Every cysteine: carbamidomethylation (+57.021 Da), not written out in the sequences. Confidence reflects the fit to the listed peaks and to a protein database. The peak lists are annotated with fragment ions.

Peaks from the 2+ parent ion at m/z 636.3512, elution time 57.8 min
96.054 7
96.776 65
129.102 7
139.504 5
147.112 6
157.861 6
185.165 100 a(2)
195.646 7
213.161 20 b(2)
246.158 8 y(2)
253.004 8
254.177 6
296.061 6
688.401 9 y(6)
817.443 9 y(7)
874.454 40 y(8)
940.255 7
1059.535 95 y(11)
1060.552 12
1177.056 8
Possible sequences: {"LVGGAGEETIVAR": 0.90}
Calculated mass: 1270.6881 Da; Intensity explained: 65%; Bond coverage: 5 of 12; Observed mass: 1270.688 Da; Residues whose order the peaks leave open: L1-V2, G3-A5, E8-V11, A12-R13

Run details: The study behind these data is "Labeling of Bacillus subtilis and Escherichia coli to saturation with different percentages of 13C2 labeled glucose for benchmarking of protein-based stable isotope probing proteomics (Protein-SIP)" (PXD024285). Species listed for the study: Escherichia coli and Bacillus subtilis subsp. subtilis 6051-HGW. Sample conditions: strain: ATCC 6051; material: cells; medium: Bacillus minimal medium with glucose; treatment: glucose-2-13C labeling; dose: 0% 13C2 glucose (natural abundance). Digestion of the proteins employed trypsin. Instrument: Q Exactive Plus, HCD.